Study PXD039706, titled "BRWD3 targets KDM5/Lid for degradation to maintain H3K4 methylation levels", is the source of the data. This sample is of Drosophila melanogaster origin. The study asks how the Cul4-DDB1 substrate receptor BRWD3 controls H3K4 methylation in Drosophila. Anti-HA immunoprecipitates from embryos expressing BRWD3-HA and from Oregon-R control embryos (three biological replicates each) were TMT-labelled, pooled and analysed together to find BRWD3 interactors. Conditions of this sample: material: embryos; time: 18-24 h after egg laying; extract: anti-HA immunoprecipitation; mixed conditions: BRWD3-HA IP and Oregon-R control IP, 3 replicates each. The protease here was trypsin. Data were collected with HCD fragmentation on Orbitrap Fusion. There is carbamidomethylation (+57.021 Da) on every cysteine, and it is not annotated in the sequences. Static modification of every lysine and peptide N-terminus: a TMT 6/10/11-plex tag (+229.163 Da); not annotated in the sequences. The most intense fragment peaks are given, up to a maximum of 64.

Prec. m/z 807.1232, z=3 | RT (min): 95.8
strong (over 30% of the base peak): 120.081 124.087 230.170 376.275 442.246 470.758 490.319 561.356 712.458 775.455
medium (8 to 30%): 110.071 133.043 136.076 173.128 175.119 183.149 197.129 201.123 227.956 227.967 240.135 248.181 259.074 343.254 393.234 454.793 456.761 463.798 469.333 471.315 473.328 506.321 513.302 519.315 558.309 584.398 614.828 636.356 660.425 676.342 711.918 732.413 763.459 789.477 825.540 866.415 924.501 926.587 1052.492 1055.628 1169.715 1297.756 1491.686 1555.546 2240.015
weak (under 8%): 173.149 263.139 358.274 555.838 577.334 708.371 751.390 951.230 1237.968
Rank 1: LQIQITELEM(+15.99)SLDVANK (almost certain)
Formula: C100[13C]8H185N23[15N]2O34S; Explained intensity: 39%; Organism: Drosophila melanogaster
Fragment matches:
mz,ion
230.170,cleaved tag
343.254,b(1)+
376.275,y(1)+
471.315,b(2)+
490.319,y(2)+
561.356,y(3)+
584.398,b(3)+
660.425,y(4)+
712.458,b(4)+
775.455,y(5)+
825.540,b(5)+
926.587,b(6)+
1055.628,b(7)+
1297.756,b(9)+